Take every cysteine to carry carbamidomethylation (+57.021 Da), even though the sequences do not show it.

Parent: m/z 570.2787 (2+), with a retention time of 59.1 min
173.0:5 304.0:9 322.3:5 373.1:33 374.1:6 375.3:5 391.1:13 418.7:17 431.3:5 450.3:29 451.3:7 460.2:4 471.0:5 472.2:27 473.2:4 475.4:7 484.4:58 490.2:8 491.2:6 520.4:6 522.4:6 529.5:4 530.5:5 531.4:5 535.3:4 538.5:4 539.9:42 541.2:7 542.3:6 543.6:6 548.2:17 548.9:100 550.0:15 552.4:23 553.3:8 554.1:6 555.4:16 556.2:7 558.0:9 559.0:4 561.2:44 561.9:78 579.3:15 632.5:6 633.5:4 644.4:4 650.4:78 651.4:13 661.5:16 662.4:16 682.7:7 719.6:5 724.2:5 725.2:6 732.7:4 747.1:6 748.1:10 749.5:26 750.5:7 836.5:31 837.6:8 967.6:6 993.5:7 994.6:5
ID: (+43.01)-EMSVAEFRK, highly likely
Modifications: carbamylation on the N-terminus
Chemical formula: C48H78N14O16S
Calculated mass: 1138.5441 Da
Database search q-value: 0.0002
Organism: Bacillus subtilis
Neutral mass: 1138.543 Da
Residues whose order the peaks leave open: F7-R8
Peak annotations: 450.3 (y3), 579.3 (y4), 650.4 (y5), 749.5 (y6), 836.5 (y7), 418.7 (y7²⁺), 967.6 (y8), 484.4 (y8²⁺), 173.0 (b1), 304.0 (b2), 391.1 (b3), 490.2 (b4), 993.5 (b8), 373.1 (b3-H2O), 472.2 (b4-H2O), 451.3 (y3 M+1), 473.2 (b4-H2O M+1), 651.4 (y5 M+1), 750.5 (y6 M+1), 837.6 (y7 M+1), 994.6 (b8 M+1)

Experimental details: The sample material stems from Bacillus subtilis subsp. subtilis str. 168. For digestion, trypsin was used. The experiment used CID for fragmentation. Expect fragment mass errors of up to 0.5 m/z.